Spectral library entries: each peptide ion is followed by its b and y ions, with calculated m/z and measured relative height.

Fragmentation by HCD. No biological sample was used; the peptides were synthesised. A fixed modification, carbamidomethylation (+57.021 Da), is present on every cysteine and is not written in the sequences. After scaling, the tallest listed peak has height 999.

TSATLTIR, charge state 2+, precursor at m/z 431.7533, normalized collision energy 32
175.119 [250] y1
189.087 [290] b2
288.203 [40] y2
389.251 [340] y3
502.335 [370] y4
603.382 [749] y5
674.420 [999] y6
761.452 [320] y7

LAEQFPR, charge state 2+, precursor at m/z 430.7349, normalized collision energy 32
175.119 [609] y1
185.128 [380] b2
272.172 [390] y2
274.153 [10] y4²⁺
314.171 [40] b3
419.240 [310] y3
547.299 [539] y4
676.341 [999] y5
747.378 [949] y6

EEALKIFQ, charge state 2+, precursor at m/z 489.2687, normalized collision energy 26
147.076 [619] y1
259.092 [210] b2
294.145 [290] y2
324.708 [70] y5²⁺
330.130 [70] b3
360.226 [80] y6²⁺
407.229 [70] y3
443.214 [40] b4
535.324 [999] y4
648.408 [370] y5
719.445 [679] y6
831.461 [50] b7

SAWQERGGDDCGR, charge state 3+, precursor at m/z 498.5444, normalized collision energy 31
159.076 [110] b2
175.119 [10] y1
345.156 [10] b3
392.171 [120] y3
446.688 [60] y8²⁺
507.198 [60] y4
511.209 [180] y9²⁺
575.239 [589] y10²⁺
668.278 [999] y11²⁺
703.797 [90] y12²⁺
736.268 [30] y7

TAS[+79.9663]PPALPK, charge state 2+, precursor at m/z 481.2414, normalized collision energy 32
147.113 [350] y1
173.092 [430] b2
244.166 [749] y2
263.173 [60] y5²⁺
311.700 [290] y6²⁺
340.090 [100] b3
357.250 [120] y3
428.287 [110] y4
525.340 [909] y5
622.392 [999] y6
789.391 [130] y7
860.428 [20] y8

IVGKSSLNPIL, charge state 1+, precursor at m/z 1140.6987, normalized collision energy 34
213.160 [220] b2
270.181 [100] b3
342.239 [430] y3
398.276 [220] b4
456.282 [130] y4
485.308 [410] b5
572.340 [470] b6
685.424 [639] b7
799.467 [999] b8
896.520 [200] b9
928.546 [170] y9
1009.604 [220] b10

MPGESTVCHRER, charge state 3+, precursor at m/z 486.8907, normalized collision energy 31
175.119 [50] y1
229.101 [20] b2
479.238 [30] y7²⁺
522.754 [160] y8²⁺
587.275 [120] y9²⁺
615.786 [809] y10²⁺
664.312 [999] y11²⁺

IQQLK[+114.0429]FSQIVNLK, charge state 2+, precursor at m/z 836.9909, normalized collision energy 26
147.113 [80] y1
242.150 [549] b2
260.197 [150] y2
370.208 [679] b3
374.240 [500] y3
473.308 [320] y4
483.293 [210] b4
586.392 [130] y5
595.848 [60] y9²⁺
714.451 [140] y6
716.420 [719] y11²⁺
725.430 [430] b5
763.938 [150] b12²⁺
780.449 [460] y12²⁺
801.483 [460] y7
872.499 [190] b6
948.551 [999] y8
959.531 [80] b7
1087.589 [120] b8
1190.689 [599] y9
1200.674 [130] b9
1299.742 [260] b10
1303.773 [500] y10
1413.785 [110] b11
1431.832 [460] y11

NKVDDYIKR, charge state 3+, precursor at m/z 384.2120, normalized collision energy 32
175.119 [639] y1
208.653 [70] y3²⁺
243.145 [90] b2
290.184 [420] y4²⁺
303.214 [999] y2
342.214 [70] b3
347.698 [230] y5²⁺
405.211 [300] y6²⁺
416.298 [729] y3
454.745 [230] y7²⁺
457.241 [230] b4
518.793 [90] y8²⁺
572.267 [90] b5
579.361 [380] y4
694.388 [320] y5
735.331 [20] b6
809.415 [589] y6
908.484 [80] y7

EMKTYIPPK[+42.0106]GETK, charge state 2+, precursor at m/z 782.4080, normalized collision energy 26
147.113 [10] y1
248.160 [20] y2
389.185 [20] b3
434.225 [30] y4
490.233 [100] b4
652.366 [130] y11²⁺
653.296 [30] b5
701.383 [60] y6
717.887 [30] y12²⁺
766.380 [150] b6
798.436 [999] y7
911.520 [130] y8
1074.583 [120] y9
1175.631 [220] y10

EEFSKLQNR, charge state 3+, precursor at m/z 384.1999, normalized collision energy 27
175.119 [50] y1
259.092 [20] b2
265.656 [30] y4²⁺
289.162 [130] y2
329.703 [340] y5²⁺
373.219 [999] y6²⁺
417.220 [370] y3
446.754 [709] y7²⁺
511.275 [30] y8²⁺
530.305 [759] y4
658.399 [140] y5
745.432 [120] y6

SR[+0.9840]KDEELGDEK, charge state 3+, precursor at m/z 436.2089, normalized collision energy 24
147.113 [60] y1
224.606 [20] y4²⁺
245.124 [40] b2
276.155 [400] y2
281.148 [160] y5²⁺
309.148 [10] b5²⁺
373.669 [70] b6²⁺
391.182 [60] y3
430.211 [120] b7²⁺
448.204 [999] y4
488.246 [10] b4
516.236 [70] b9²⁺
531.751 [300] y9²⁺
561.288 [440] y5
610.294 [30] y10²⁺
617.289 [30] b5
690.330 [50] y6
746.332 [140] b6
934.400 [20] y8

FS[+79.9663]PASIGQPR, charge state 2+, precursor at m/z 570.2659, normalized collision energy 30
175.119 [60] y1
272.172 [220] y2
315.074 [210] b2
329.188 [70] y6²⁺
400.230 [60] y3
413.233 [480] y8²⁺
457.252 [729] y4
483.164 [20] b4
570.336 [769] y5
657.368 [999] y6
728.405 [629] y7
825.458 [559] y8

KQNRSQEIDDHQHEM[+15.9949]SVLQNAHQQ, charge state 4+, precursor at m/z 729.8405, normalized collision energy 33
147.076 [454] y1
275.135 [454] y2
371.701 [91] b6²⁺
412.194 [863] y3
419.712 [136] y7²⁺
436.223 [454] b7²⁺
451.216 [273] b11³⁺
483.231 [363] y4
492.765 [318] b8²⁺
493.903 [91] b12³⁺
539.589 [363] b13³⁺
550.278 [273] b9²⁺
568.262 [45] y14³⁺
582.603 [681] b14³⁺
597.274 [636] y5
607.792 [500] b10²⁺
631.615 [954] b15³⁺
660.626 [999] b16³⁺
676.321 [591] b11²⁺
682.641 [136] y17³⁺
719.331 [318] y12²⁺
725.333 [999] y6
731.343 [318] b18³⁺
740.350 [591] b12²⁺
742.395 [91] b6
774.029 [227] b19³⁺
808.880 [409] b13²⁺
812.044 [227] b20³⁺
835.723 [273] b21³⁺
838.417 [863] y7
851.889 [273] y14²⁺
871.438 [227] b7
873.401 [318] b14²⁺
881.409 [227] b22³⁺
887.400 [227] y22³⁺
930.087 [136] y23³⁺
937.485 [136] y8
966.916 [136] y16²⁺
990.435 [136] b16²⁺
1024.517 [182] y9
1039.969 [227] b17²⁺
1096.511 [273] b18²⁺
1099.549 [182] b9
1160.540 [136] b19²⁺
1214.576 [182] b10
1253.080 [91] b21²⁺